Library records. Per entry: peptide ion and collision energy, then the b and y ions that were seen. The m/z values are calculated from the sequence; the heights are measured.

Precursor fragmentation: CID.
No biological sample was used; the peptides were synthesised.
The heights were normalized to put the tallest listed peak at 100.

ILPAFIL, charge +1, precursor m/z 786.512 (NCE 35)
(392.25 1.0%) y3
(395.27 8.0%) b4
(542.33 40.0%) b5
(560.34 100.0%) y5
(655.42 83.0%) b6
(673.43 2.0%) y6

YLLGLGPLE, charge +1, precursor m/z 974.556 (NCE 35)
(358.20 24.0%) y3
(415.22 79.0%) y4
(447.26 20.0%) b4
(528.30 27.0%) y5
(560.34 23.0%) b5
(585.32 92.0%) y6
(617.37 53.0%) b6
(698.41 100.0%) y7
(714.42 21.0%) b7
(811.49 4.0%) y8
(827.50 91.0%) b8

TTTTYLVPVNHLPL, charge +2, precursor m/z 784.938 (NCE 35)
(229.15 10.4%) y2
(405.20 3.0%) b4
(479.30 9.0%) y4
(568.26 10.4%) b5
(593.34 9.0%) y5
(614.32 4.5%) b11(2+)
(633.37 3.0%) y11(2+)
(670.86 9.0%) b12(2+)
(681.35 29.9%) b6
(683.89 14.9%) y12(2+)
(692.41 6.0%) y6
(719.39 17.9%) b13(2+)
(734.41 4.5%) y13(2+)
(789.46 23.9%) y7
(877.47 3.0%) b8
(888.53 100.0%) y8
(976.53 4.5%) b9
(1001.61 77.6%) y9
(1090.58 1.5%) b10
(1164.68 20.9%) y10
(1227.64 4.5%) b11
(1265.73 7.5%) y11
(1340.72 64.2%) b12
(1366.77 3.0%) y12

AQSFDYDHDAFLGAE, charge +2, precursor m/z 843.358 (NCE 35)
(276.12 9.0%) y3
(287.14 2.0%) b3
(389.20 19.0%) y4
(536.27 10.0%) y5
(540.21 2.0%) b9(2+)
(549.23 4.0%) b5
(569.25 1.0%) y10(2+)
(575.73 3.0%) b10(2+)
(607.31 3.0%) y6
(626.76 4.0%) y11(2+)
(649.26 7.0%) b11(2+)
(700.29 2.0%) y12(2+)
(705.80 20.0%) b12(2+)
(712.29 13.0%) b6
(722.34 2.0%) y7
(734.31 57.0%) b13(2+)
(743.81 3.0%) y13(2+)
(769.83 100.0%) b14(2+)
(807.84 5.0%) y14(2+)
(827.32 4.0%) b7
(859.39 4.0%) y8
(964.38 3.0%) b8
(974.42 9.0%) y9
(1079.41 6.0%) b9
(1137.48 9.0%) y10
(1150.44 26.0%) b10
(1252.51 10.0%) y11
(1297.51 54.0%) b11
(1399.58 5.0%) y12
(1410.60 83.0%) b12
(1467.62 11.0%) b13
(1486.61 12.0%) y13
(1538.65 2.0%) b14

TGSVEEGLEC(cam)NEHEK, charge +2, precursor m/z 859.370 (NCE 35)
(246.11 2.0%) b3
(276.16 4.0%) y2
(345.18 3.0%) b4
(413.21 12.0%) y3
(474.22 6.0%) b5
(542.26 9.0%) y4
(558.24 5.0%) y9(2+)
(603.26 8.0%) b6
(622.76 2.0%) y10(2+)
(656.30 16.0%) y5
(660.28 3.0%) b7
(687.29 23.0%) y11(2+)
(721.80 2.0%) b13(2+)
(736.82 37.0%) y12(2+)
(773.37 12.0%) b8
(780.34 28.0%) y13(2+)
(786.32 15.0%) b14(2+)
(808.85 10.0%) y14(2+)
(816.33 56.0%) y6
(902.41 9.0%) b9
(945.37 68.0%) y7
(1058.46 22.0%) y8
(1062.44 4.0%) b10
(1115.48 100.0%) y9
(1176.48 3.0%) b11
(1244.52 54.0%) y10
(1305.53 10.0%) b12
(1373.56 33.0%) y11
(1442.59 13.0%) b13
(1472.63 2.0%) y12
(1571.63 8.0%) b14

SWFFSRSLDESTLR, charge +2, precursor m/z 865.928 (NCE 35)
(274.12 4.0%) b2
(288.20 1.0%) y2
(421.19 3.0%) b3
(476.28 15.0%) y4
(538.79 1.0%) y9(2+)
(605.33 83.0%) y5
(655.29 1.0%) b5
(720.35 8.0%) y6
(729.37 3.0%) y12(2+)
(811.39 8.0%) b6
(822.41 4.0%) y13(2+)
(833.44 23.0%) y7
(898.42 1.0%) b7
(920.47 13.0%) y8
(1011.50 4.0%) b8
(1126.53 100.0%) b9
(1255.57 14.0%) b10
(1342.61 2.0%) b11
(1443.65 3.0%) b12
(1556.74 6.0%) b13

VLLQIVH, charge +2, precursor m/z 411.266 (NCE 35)
(156.08 2.0%) y1
(213.16 40.0%) b2
(255.15 2.0%) y2
(305.19 10.0%) y5(2+)
(326.24 8.0%) b3
(361.73 4.0%) y6(2+)
(368.23 6.0%) y3
(454.30 3.0%) b4
(496.29 15.0%) y4
(567.39 2.0%) b5
(609.37 100.0%) y5
(666.45 1.0%) b6
(722.46 5.0%) y6

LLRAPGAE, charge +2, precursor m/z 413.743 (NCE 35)
(148.06 42.0%) y1
(219.10 10.0%) y2
(227.18 16.0%) b2
(276.12 2.0%) y3
(304.70 4.0%) b6(2+)
(340.22 38.0%) b7(2+)
(357.20 3.0%) y7(2+)
(373.17 32.0%) y4
(383.28 11.0%) b3
(444.21 8.0%) y5
(454.31 34.0%) b4
(551.37 4.0%) b5
(600.31 75.0%) y6
(608.39 17.0%) b6
(679.42 100.0%) b7
(713.39 10.0%) y7

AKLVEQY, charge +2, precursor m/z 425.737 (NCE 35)
(182.08 58.0%) y1
(200.14 29.0%) b2
(310.14 24.0%) y2
(313.22 6.0%) b3
(335.20 8.0%) b6(2+)
(412.29 100.0%) b4
(439.18 50.0%) y3
(538.25 12.0%) y4
(541.33 33.0%) b5
(651.33 58.0%) y5
(669.39 63.0%) b6
(779.43 1.0%) y6

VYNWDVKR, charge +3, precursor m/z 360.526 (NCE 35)
(175.12 8.0%) y1
(201.64 20.0%) y3(2+)
(263.14 9.0%) b2
(303.21 3.0%) y2
(352.20 6.0%) y5(2+)
(402.28 2.0%) y3
(409.22 99.0%) y6(2+)
(490.75 100.0%) y7(2+)
(517.31 2.0%) y4
(678.29 4.0%) b5

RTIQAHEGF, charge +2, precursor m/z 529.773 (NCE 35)
(166.09 9.0%) y1
(223.11 1.0%) y2
(352.15 4.0%) y3
(354.20 41.0%) b6(2+)
(371.24 3.0%) b3
(418.72 100.0%) b7(2+)
(447.23 67.0%) b8(2+)
(489.21 11.0%) y4
(499.30 14.0%) b4
(560.25 5.0%) y5
(570.34 26.0%) b5
(688.30 2.0%) y6
(707.39 45.0%) b6
(836.44 1.0%) b7
(902.44 1.0%) y8